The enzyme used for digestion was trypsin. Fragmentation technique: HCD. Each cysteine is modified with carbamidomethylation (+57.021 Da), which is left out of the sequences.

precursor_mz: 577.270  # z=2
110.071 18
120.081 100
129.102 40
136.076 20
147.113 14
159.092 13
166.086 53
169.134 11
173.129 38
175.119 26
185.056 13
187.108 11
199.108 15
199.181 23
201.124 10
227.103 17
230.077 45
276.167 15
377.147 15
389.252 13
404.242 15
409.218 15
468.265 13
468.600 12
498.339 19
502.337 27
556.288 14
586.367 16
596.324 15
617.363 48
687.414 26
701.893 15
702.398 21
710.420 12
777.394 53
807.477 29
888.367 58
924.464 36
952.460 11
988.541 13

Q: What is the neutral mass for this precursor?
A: 1152.525 Da, calculated as (m/z − 1.00728) × 2.

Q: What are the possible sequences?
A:
1) DNFCDLLTR (99%)

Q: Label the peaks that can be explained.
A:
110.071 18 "?"
120.081 100 "immonium F"
129.102 40 "?"
136.076 20 "?"
147.113 14 "?"
159.092 13 "?"
166.086 53 "?"
169.134 11 "?"
173.129 38 "?"
175.119 26 "y1"
185.056 13 "?"
187.108 11 "?"
199.108 15 "?"
199.181 23 "?"
201.124 10 "?"
227.103 17 "?"
230.077 45 "b2"
276.167 15 "y2"
377.147 15 "b3"
389.252 13 "y3"
404.242 15 "?"
409.218 15 "?"
468.265 13 "?"
468.600 12 "?"
498.339 19 "?"
502.337 27 "y4"
556.288 14 "?"
586.367 16 "?"
596.324 15 "?"
617.363 48 "y5"
687.414 26 "?"
701.893 15 "?"
702.398 21 "?"
710.420 12 "?"
777.394 53 "y6"
807.477 29 "?"
888.367 58 "?"
924.464 36 "y7"
952.460 11 "?"
988.541 13 "?"